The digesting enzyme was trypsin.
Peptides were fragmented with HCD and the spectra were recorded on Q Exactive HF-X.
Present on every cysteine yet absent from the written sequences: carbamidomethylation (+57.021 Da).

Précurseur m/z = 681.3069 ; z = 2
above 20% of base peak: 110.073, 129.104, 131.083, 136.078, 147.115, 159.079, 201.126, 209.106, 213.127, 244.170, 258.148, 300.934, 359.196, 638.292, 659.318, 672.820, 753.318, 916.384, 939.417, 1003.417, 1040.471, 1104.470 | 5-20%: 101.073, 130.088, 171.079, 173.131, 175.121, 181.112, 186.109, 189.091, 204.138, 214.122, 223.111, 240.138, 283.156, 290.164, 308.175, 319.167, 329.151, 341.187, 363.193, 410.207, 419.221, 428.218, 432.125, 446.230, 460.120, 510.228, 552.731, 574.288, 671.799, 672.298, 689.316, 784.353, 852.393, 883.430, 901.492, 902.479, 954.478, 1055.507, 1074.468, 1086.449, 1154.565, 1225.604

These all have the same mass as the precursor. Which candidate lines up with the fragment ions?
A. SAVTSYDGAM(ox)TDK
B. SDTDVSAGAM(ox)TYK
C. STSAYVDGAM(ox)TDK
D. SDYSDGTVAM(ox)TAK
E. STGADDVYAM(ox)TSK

A - SAVTSYDGAM(ox)TDK.

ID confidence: 0.99
Fragment matches: y1-H2O (129.104); y1-NH3 (130.088); a2 (131.083); imm Y (136.078); y1 (147.115); b2 (159.079); internal TS-H2O (171.079); internal VT-CO (173.131); internal TS (189.091); internal VT (201.126); b3-H2O (240.138); b3 (258.148); b4-H2O (341.187); b4 (359.196); y3 (363.193); b5-H2O (428.218); b5 (446.230); y4 (510.228); y10++ (552.731); y6-CH4SO (574.288); y6 (638.292); prec-H2O++ (672.298); y7-CH4SO (689.316); y7 (753.318); b9 (852.393); y8 (916.384); y9-CH4SO (939.417); y9 (1003.417); y10-CH4SO (1040.471); y10-H2O (1086.449); y10 (1104.470)